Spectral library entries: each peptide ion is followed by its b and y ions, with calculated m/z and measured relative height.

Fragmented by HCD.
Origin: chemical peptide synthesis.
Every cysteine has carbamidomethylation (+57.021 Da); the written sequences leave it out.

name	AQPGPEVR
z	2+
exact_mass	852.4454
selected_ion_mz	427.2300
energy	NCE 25
* 175.119 -> 1 "y1"
* 200.103 -> 35 "b2"
* 250.645 -> 1 "y4^2"
* 274.187 -> 1 "y2"
* 279.156 -> 1 "y5^2"
* 297.156 -> 1 "b3"
* 327.682 -> 83 "y6^2"
* 354.177 -> 1 "b4"
* 391.711 -> 1 "y7^2"
* 500.283 -> 3 "y4"
* 557.304 -> 5 "y5"
* 654.357 -> 100 "y6"

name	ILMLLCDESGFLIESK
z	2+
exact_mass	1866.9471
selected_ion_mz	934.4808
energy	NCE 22
* 147.113 -> 5 "y1"
* 227.175 -> 33 "b2"
* 234.145 -> 30 "y2"
* 358.216 -> 43 "b3"
* 363.187 -> 54 "y3"
* 471.300 -> 54 "b4"
* 476.271 -> 23 "y4"
* 584.384 -> 31 "b5"
* 589.356 -> 22 "y5"
* 744.415 -> 9 "b6"
* 755.877 -> 9 "y13^2"
* 793.445 -> 17 "y7"
* 821.397 -> 67 "y14^2"
* 877.939 -> 21 "y15^2"
* 880.477 -> 19 "y8"
* 1009.520 -> 8 "y9"
* 1124.547 -> 39 "y10"
* 1279.606 -> 21 "b11"
* 1284.578 -> 100 "y11"
* 1392.690 -> 23 "b12"
* 1397.662 -> 61 "y12"
* 1505.774 -> 40 "b13"
* 1510.746 -> 29 "y13"
* 1634.817 -> 8 "b14"
* 1641.786 -> 11 "y14"

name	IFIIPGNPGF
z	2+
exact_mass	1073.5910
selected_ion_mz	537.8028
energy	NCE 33
* 166.086 -> 41 "y1"
* 261.160 -> 100 "b2"
* 320.160 -> 70 "y3"
* 374.244 -> 45 "b3"
* 588.278 -> 44 "y6"

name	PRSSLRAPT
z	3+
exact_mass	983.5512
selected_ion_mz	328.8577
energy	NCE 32
* 120.066 -> 4 "y1"
* 217.118 -> 4 "y2"
* 254.161 -> 5 "b2"
* 341.193 -> 3 "b3"
* 349.209 -> 100 "b6^2"
* 384.727 -> 9 "b7^2"
* 428.225 -> 6 "b4"
* 444.257 -> 9 "y4"
* 541.309 -> 9 "b5"
* 557.341 -> 2 "y5"

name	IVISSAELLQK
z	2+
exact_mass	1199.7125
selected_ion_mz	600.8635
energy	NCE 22
* 147.113 -> 4 "y1"
* 213.160 -> 100 "b2"
* 275.171 -> 5 "y2"
* 326.244 -> 27 "b3"
* 388.255 -> 4 "y3"
* 394.729 -> 1 "y7^2"
* 413.276 -> 5 "b4"
* 494.787 -> 27 "y9^2"
* 500.308 -> 1 "b5"
* 501.340 -> 4 "y4"
* 544.322 -> 2 "y10^2"
* 571.345 -> 1 "b6"
* 630.382 -> 6 "y5"
* 700.388 -> 3 "b7"
* 701.419 -> 11 "y6"
* 788.451 -> 20 "y7"
* 813.472 -> 3 "b8"
* 875.483 -> 53 "y8"
* 926.556 -> 2 "b9"
* 988.567 -> 94 "y9"
* 1054.614 -> 2 "b10"
* 1087.636 -> 5 "y10"

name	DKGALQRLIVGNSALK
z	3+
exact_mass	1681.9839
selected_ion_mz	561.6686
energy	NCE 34
* 147.113 -> 27 "y1"
* 244.129 -> 11 "b2"
* 260.197 -> 16 "y2"
* 301.151 -> 3 "b3"
* 331.234 -> 3 "y3"
* 372.188 -> 2 "b4"
* 385.219 -> 2 "b7^2"
* 418.266 -> 3 "y4"
* 441.761 -> 4 "b8^2"
* 485.272 -> 1 "b5"
* 498.303 -> 4 "b9^2"
* 532.309 -> 1 "y5"
* 535.838 -> 2 "y10^2"
* 547.838 -> 3 "b10^2"
* 576.348 -> 2 "b11^2"
* 589.330 -> 9 "y6"
* 599.867 -> 6 "y11^2"
* 633.370 -> 4 "b12^2"
* 656.409 -> 14 "y12^2"
* 676.886 -> 4 "b13^2"
* 688.399 -> 10 "y7"
* 691.928 -> 12 "y13^2"
* 720.438 -> 100 "y14^2"
* 768.946 -> 1 "b15^2"
* 769.432 -> 1 "b7"
* 784.486 -> 1 "y15^2"
* 801.483 -> 2 "y8"
* 882.516 -> 1 "b8"
* 914.567 -> 1 "y9"
* 995.600 -> 1 "b9"
* 1094.668 -> 1 "b10"
* 1311.811 -> 1 "y12"

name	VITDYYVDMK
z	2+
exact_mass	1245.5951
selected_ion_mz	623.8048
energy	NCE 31
* 147.113 -> 7 "y1"
* 213.160 -> 36 "b2"
* 278.153 -> 22 "y2"
* 314.207 -> 3 "b3"
* 393.180 -> 22 "y3"
* 429.234 -> 1 "b4"
* 492.249 -> 14 "y4"
* 592.298 -> 1 "b5"
* 655.312 -> 16 "y5"
* 755.361 -> 1 "b6"
* 818.375 -> 26 "y6"
* 933.402 -> 18 "y7"
* 1034.450 -> 100 "y8"
* 1147.534 -> 7 "y9"

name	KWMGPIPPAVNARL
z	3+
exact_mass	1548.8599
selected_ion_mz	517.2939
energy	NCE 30
* 132.102 -> 3 "y1"
* 288.203 -> 1 "y2"
* 300.652 -> 2 "b5^2"
* 315.182 -> 1 "b2"
* 359.240 -> 1 "y3"
* 370.724 -> 16 "y7^2"
* 405.720 -> 2 "b7^2"
* 419.251 -> 100 "y8^2"
* 446.222 -> 1 "b3"
* 454.247 -> 1 "b8^2"
* 473.283 -> 5 "y4"
* 503.243 -> 14 "b4"
* 572.352 -> 5 "y5"
* 600.296 -> 4 "b5"
* 643.389 -> 8 "y6"
* 713.380 -> 46 "b6"
* 740.441 -> 51 "y7"
* 837.494 -> 13 "y8"
* 978.523 -> 1 "b9"

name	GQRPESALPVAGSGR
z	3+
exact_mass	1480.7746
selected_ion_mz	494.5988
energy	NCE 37
* 175.119 -> 8 "y1"
* 186.087 -> 2 "b2"
* 232.140 -> 2 "y2"
* 319.172 -> 3 "y3"
* 322.180 -> 16 "y7^2"
* 328.162 -> 1 "b6^2"
* 342.188 -> 10 "b3"
* 363.680 -> 6 "b7^2"
* 376.194 -> 29 "y4"
* 420.222 -> 3 "b8^2"
* 439.241 -> 1 "b4"
* 447.231 -> 100 "y5"
* 468.749 -> 1 "b9^2"
* 546.299 -> 43 "y6"
* 568.284 -> 8 "b5"
* 643.352 -> 95 "y7"
* 654.339 -> 2 "b14^2"
* 655.316 -> 11 "b6"
* 726.353 -> 60 "b7"
* 756.436 -> 1 "y8"
* 839.437 -> 41 "b8"

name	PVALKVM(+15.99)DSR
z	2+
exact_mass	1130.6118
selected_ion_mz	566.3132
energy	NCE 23
* 175.119 -> 3 "y1"
* 197.128 -> 13 "b2"
* 262.151 -> 100 "y2"
* 268.166 -> 21 "b3"
* 376.192 -> 2 "y6^2"
* 377.178 -> 2 "y3"
* 381.250 -> 15 "b4"
* 432.734 -> 3 "y7^2"
* 468.253 -> 31 "y8^2"
* 509.345 -> 9 "b5"
* 517.787 -> 9 "y9^2"
* 524.213 -> 5 "y4"
* 608.413 -> 5 "b6"
* 623.282 -> 20 "y5"
* 751.377 -> 15 "y6"
* 755.448 -> 1 "b7"
* 864.461 -> 9 "y7"
* 870.475 -> 45 "b8"
* 935.498 -> 15 "y8"
* 957.507 -> 1 "b9"
* 1034.566 -> 1 "y9"

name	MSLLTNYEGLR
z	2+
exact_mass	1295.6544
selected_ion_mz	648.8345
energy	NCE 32
* 175.119 -> 8 "y1"
* 219.080 -> 23 "b2"
* 288.203 -> 1 "y2"
* 319.169 -> 1 "y5^2"
* 332.164 -> 22 "b3"
* 345.224 -> 16 "y3"
* 376.190 -> 1 "y6^2"
* 426.714 -> 1 "y7^2"
* 445.248 -> 2 "b4"
* 474.267 -> 14 "y4"
* 483.256 -> 1 "y8^2"
* 539.798 -> 1 "y9^2"
* 546.296 -> 1 "b5"
* 637.330 -> 15 "y5"
* 751.373 -> 32 "y6"
* 823.402 -> 1 "b7"
* 852.421 -> 100 "y7"
* 965.505 -> 51 "y8"
* 1078.589 -> 15 "y9"
* 1165.621 -> 15 "y10"